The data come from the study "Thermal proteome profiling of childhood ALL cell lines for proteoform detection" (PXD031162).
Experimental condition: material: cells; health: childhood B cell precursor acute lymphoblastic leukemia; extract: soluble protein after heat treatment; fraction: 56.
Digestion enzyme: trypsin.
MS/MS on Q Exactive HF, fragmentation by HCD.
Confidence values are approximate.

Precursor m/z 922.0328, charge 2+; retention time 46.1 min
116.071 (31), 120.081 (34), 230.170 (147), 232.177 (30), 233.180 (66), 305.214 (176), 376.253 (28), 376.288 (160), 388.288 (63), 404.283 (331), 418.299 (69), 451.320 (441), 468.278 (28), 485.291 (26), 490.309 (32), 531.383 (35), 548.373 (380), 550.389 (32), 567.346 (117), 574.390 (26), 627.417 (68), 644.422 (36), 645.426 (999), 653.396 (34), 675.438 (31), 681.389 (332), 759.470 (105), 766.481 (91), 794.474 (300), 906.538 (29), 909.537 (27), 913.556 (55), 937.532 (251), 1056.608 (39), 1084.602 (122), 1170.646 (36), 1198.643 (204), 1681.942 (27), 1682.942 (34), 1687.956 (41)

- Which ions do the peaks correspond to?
  451.32 is y1; 548.37 is y2; 645.43 is y3; 759.47 is y4; 906.54 is y5; 404.28 is b1; 567.35 is b2; 681.39 is b3; 794.47 is b4; 937.53 is b5; 1084.60 is b6; 1198.64 is b7; 627.42 is y3-H2O; 376.29 is a1; 653.40 is a3; 766.48 is a4; 909.54 is a5; 1056.61 is a6; 1170.65 is a7; 120.08 is imm(F); 305.21 is whole tag

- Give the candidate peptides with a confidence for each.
  (+304.21)-VYNIE(+14.02)FNPPK(+304.21)
Probability: 0.90

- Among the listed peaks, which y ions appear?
  y1, y2, y3, y4 and y5.